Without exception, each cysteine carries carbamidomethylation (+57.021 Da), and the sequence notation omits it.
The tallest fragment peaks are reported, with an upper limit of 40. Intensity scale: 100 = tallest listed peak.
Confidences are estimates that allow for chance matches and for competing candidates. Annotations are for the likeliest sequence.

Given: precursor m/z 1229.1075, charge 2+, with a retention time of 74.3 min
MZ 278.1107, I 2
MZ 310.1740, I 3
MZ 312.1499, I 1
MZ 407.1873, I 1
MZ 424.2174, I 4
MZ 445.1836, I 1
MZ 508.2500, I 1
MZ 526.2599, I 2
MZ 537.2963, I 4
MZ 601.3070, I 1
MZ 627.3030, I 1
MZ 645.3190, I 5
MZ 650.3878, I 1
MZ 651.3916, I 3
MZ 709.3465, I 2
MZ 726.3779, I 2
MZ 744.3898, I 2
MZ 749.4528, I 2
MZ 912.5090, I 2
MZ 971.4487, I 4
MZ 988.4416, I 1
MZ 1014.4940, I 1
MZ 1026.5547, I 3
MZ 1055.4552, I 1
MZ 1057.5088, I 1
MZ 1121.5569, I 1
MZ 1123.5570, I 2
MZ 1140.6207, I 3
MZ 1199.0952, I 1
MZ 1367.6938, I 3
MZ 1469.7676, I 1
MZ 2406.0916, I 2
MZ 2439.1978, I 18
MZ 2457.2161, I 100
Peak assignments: 310.1740 y2; 424.2174 y3; 537.2963 y4; 650.3878 y5; 749.4528 y6; 912.5090 y7; 1026.5547 y9; 1140.6207 y10; 1469.7676 y13; 1014.4940 y18^2+; 1121.5569 y20^2+; 645.3190 b6; 744.3898 b7; 988.4416 b9; 407.1873 y3-NH3; 1123.5570 y10-NH3; 312.1499 b3-NH3; 526.2599 b5-H2O; 627.3030 b6-H2O; 726.3779 b7-H2O; 971.4487 b9-NH3; 2457.2161 p; 278.1107 internal GGY
Best candidate: NTLTNTVDETDLNGGYVLLNYK
Match probability: 99%
Molecular formula: C107H169N27O39
Explained intensity: 81%
Bond coverage: 13 of 21
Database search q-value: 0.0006
Measured neutral mass: 2456.200 Da

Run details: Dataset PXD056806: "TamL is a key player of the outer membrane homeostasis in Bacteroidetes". The biological source of the sample is Flavobacterium johnsoniae. Experimental condition: medium: CYE medium. For digestion, trypsin was used. Measured on timsTOF Pro.